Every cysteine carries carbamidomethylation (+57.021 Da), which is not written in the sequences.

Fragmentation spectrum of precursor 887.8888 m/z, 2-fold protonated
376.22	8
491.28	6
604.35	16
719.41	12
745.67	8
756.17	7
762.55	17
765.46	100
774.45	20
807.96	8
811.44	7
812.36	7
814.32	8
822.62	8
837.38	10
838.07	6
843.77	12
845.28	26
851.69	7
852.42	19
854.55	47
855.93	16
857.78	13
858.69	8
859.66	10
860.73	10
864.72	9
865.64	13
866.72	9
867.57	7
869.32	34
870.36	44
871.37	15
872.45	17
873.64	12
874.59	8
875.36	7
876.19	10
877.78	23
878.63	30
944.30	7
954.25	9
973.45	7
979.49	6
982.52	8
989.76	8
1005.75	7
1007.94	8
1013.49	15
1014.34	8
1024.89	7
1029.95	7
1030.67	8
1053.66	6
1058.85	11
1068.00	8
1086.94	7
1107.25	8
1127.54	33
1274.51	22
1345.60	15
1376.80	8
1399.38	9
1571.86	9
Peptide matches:
#1 LNWAYNMYDLDGDGK, probability 99%
Mods: none | Molecular formula: C79H111N19O26S | Intensity explained: 30% | Bond coverage: 7 of 14 | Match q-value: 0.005 | Source protein: Visinin-like protein 1 (Vsnl1, B2L107) | Species: Mus musculus | Precursor neutral mass: 1773.763 Da
Identified fragments: 376.22: y4; 491.28: y5; 604.35: y6; 719.41: y7; 762.55: b6; 765.46: y13-H2O^2; 774.45: y13^2; 878.63: precursor-H2O^2; 1013.49: y9; 1014.34: y9 iso1; 1127.54: y10

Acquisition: Species of origin: Mus musculus. Conditions of this sample: run type: fraction series; material: brain; extract: whole proteome, in-gel tryptic digest; fraction: 11. Digested with trypsin. Measured on LTQ Orbitrap (CID). The fragment scans are low resolution (about ±0.5 m/z).